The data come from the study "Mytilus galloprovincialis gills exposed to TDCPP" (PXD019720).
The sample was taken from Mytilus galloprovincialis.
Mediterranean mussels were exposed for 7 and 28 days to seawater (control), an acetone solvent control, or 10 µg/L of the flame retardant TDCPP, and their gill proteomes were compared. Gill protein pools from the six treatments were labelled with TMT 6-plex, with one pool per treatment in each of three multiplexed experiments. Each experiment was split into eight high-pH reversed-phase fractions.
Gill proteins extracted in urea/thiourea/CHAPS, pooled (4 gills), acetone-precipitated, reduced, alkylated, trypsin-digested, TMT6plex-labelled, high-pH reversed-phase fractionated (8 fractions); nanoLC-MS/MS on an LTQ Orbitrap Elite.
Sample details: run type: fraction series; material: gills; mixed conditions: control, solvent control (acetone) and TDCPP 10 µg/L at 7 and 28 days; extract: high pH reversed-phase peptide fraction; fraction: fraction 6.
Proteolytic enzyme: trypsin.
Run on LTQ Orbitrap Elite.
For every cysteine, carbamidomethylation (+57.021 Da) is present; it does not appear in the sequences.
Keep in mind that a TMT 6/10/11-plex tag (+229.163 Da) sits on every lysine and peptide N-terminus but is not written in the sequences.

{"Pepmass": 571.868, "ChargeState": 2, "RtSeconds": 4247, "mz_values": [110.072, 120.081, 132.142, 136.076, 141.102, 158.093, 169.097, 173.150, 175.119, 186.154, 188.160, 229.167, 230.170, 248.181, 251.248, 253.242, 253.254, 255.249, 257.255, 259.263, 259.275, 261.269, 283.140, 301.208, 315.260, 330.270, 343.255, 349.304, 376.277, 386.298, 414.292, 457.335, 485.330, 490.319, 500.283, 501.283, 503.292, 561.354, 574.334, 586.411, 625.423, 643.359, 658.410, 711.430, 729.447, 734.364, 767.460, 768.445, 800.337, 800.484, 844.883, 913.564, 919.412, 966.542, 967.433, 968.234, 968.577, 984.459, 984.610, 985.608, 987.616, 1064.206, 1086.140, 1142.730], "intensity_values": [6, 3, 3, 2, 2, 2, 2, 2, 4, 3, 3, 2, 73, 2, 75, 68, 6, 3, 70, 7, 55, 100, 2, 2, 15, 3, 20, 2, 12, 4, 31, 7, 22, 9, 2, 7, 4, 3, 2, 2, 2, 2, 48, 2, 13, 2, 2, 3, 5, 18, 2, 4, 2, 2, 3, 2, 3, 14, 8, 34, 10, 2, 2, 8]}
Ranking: {"LAAPANK": 0.99}
Modified residues: only the fixed ones
Intensity explained: 35%
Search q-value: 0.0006
From protein: Lysosomal alpha-glucosidase (MGAL_10B081831, A0A8B6C9R4)
Protein positions: 828-834
Taxon: Mytilus galloprovincialis
Observed mass: 1141.721 Da
Residues whose order the peaks leave open: none
Peak assignments:
* 230.170 = cleaved tag
* 283.140 = PAN internal
* 315.260 = a1
* 343.255 = b1
* 376.277 = y1
* 386.298 = a2
* 414.292 = b2
* 457.335 = a3
* 485.330 = b3
* 490.319 = y2
* 561.354 = y3
* 658.410 = y4
* 729.447 = y5
* 767.460 = b6
* 800.484 = y6
* 1142.730 = parent